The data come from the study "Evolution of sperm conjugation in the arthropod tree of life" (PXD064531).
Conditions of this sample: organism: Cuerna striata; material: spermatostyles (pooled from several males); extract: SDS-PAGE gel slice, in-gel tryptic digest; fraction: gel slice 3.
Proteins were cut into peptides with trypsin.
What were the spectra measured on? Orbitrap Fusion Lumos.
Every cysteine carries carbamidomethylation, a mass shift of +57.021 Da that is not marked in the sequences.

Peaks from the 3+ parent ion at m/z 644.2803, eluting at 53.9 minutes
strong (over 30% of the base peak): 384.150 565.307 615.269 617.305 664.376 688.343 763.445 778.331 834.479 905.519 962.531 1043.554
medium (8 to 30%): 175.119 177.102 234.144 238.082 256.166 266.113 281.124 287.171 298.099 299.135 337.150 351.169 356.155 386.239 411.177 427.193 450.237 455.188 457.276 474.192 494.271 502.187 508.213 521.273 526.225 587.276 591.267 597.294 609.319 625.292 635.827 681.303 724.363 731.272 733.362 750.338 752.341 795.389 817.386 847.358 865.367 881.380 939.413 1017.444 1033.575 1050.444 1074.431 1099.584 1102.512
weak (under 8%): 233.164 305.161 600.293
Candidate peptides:
- GFCHLYSGQEACAVGM[+15.9949]K | 99%
Modifications: oxidation on M16; Chemical formula: C81H123N23O26S3; Calculated monoisotopic mass: 1929.8172 Da; Error: +1.0 ppm; Intensity explained: 33%; Bonds covered: 10 of 16; Precursor neutral mass: 1929.819 Da
Identified fragments:
m/z 177.102: a2
m/z 287.171: y3-CH4SO
m/z 299.135: b5-H2O++
m/z 351.169: y3
m/z 386.239: y4-CH4SO
m/z 450.237: y4
m/z 457.276: y5-CH4SO
m/z 474.192: a4
m/z 502.187: b4
m/z 521.273: y5
m/z 587.276: a5
m/z 615.269: b5
m/z 617.305: y6-CH4SO
m/z 681.303: y6
m/z 688.343: y7-CH4SO
m/z 750.338: a6
m/z 752.341: y7
m/z 778.331: b6
m/z 817.386: y8-CH4SO
m/z 847.358: b7-H2O
m/z 865.367: b7
m/z 881.380: y8
m/z 1050.444: b9